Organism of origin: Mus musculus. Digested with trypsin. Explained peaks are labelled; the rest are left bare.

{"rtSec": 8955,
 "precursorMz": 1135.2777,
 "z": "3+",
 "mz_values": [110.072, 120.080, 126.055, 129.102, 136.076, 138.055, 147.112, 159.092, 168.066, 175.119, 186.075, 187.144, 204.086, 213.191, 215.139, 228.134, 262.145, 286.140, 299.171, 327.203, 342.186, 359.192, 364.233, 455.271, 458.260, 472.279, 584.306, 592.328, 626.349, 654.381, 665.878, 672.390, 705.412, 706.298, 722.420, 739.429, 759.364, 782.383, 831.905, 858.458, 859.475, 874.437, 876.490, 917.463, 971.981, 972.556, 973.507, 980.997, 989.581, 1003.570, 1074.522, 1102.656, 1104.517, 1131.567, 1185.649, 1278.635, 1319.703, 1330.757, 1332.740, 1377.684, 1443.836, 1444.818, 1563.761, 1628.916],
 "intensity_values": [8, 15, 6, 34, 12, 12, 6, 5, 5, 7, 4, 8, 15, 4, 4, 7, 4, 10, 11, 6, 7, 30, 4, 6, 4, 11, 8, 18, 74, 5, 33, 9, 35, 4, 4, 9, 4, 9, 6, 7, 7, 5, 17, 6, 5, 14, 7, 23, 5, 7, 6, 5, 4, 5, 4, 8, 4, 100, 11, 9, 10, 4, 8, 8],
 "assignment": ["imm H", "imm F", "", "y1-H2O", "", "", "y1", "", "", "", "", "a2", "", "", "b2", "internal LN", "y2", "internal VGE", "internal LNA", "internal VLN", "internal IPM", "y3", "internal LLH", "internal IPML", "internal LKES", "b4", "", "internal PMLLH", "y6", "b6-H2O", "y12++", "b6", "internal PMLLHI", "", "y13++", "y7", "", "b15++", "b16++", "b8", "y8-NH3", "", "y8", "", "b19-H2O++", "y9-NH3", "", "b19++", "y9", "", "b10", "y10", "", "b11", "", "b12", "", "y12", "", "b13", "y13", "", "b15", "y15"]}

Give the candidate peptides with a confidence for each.
- TLKESLGEDTGFVGEVLNAIPMLLHIPGLPDK: 99%

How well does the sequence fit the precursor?
theoretical_mz=1135.2776; error=+0.1 ppm.